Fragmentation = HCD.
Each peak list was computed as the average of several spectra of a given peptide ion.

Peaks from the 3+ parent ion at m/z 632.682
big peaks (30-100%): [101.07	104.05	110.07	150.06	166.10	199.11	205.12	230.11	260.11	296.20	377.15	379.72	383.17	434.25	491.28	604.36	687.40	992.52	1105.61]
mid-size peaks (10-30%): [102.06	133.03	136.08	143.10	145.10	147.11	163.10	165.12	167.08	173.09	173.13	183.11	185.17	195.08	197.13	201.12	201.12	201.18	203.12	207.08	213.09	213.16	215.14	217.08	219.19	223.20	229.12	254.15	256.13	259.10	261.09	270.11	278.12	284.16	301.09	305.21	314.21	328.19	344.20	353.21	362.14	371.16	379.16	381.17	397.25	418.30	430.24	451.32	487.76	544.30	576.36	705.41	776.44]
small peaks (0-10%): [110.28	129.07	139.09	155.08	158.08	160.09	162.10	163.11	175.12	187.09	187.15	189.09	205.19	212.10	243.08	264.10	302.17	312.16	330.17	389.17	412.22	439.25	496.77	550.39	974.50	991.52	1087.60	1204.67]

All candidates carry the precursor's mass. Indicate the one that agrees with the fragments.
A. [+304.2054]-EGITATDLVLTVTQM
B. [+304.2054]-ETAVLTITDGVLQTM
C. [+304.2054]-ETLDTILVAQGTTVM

Final answer: A, [+304.2054]-EGITATDLVLTVTQM. Totals of matched b and y ions: 11 for A, 4 for B and 2 for C.

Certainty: secure
Fragment annotation: [(150.06, "y1"), (278.12, "y2"), (379.16, "y3"), (434.25, "b1"), (491.28, "b2"), (604.36, "b3"), (705.41, "b4"), (776.44, "b5"), (992.52, "b7"), (1105.61, "b8"), (1204.67, "b9"), (260.11, "y2-H2O"), (261.09, "y2-NH3"), (362.14, "y3-NH3"), (687.40, "b4-H2O"), (974.50, "b7-H2O"), (1087.60, "b8-H2O"), (576.36, "a3"), (284.16, "internal TVT-H2O"), (296.20, "internal VLT-H2O"), (302.17, "internal TVT"), (312.16, "internal TDL-H2O"), (314.21, "internal VLT"), (328.19, "internal DLV"), (330.17, "internal TDL"), (389.17, "internal TATD"), (101.07, "imm. Q"), (102.06, "imm. E"), (104.05, "imm. M"), (305.21, "cleaved tag")]